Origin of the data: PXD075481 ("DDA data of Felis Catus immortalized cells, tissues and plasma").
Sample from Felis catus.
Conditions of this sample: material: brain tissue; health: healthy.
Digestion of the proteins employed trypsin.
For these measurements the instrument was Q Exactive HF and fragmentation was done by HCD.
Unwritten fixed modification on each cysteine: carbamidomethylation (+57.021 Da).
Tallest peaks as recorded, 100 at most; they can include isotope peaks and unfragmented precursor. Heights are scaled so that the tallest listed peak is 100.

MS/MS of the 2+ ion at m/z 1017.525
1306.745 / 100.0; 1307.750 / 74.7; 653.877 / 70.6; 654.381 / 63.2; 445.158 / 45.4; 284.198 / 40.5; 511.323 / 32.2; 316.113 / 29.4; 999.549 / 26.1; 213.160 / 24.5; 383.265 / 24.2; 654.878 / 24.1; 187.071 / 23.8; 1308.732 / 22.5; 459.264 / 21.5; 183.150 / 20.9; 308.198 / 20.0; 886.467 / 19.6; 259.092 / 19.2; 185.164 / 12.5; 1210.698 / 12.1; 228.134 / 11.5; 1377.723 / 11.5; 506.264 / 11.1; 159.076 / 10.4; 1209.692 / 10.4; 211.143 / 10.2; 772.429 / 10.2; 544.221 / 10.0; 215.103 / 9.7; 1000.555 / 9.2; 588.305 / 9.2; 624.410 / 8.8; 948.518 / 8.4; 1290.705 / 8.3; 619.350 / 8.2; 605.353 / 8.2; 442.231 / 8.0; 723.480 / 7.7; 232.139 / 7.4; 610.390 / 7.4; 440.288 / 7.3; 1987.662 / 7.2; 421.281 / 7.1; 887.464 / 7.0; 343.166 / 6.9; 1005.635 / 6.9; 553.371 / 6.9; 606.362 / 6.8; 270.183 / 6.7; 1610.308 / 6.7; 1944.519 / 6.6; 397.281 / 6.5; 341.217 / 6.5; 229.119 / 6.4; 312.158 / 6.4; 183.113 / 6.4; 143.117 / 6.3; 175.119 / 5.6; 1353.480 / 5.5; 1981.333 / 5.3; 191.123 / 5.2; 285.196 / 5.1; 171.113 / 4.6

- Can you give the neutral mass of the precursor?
  (m/z − 1.00728) × 2 = 2033.035 Da.

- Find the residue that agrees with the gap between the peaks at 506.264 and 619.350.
  For a gap of 113.086, the match is leucine or isoleucine (L/I), with residue mass 113.084.

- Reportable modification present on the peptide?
  The answer is no.

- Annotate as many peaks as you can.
  445.16 = b(4) | 316.11 = b(3) | 187.07 = b(2) | 1377.72 = y(12) | 506.26 = y(4) | 159.08 = a(2) | 544.22 = b(5) | 948.52 = y(8) | 1290.71 = y(11) | 619.35 = y(5)

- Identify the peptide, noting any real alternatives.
  DAEEVISQTIDTIIDMIK
Reliability: high
Other contenders: nothing close

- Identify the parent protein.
  VWFA domain-containing protein (COL6A1, A0ABI8AFY4), residues 223 to 240.

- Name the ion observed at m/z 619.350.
  m/z: 619.350 | Ion: y(5) | Description: the last 5 residues (IDMIK), charge 1+

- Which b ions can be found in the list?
  b2, b3, b4 and b5.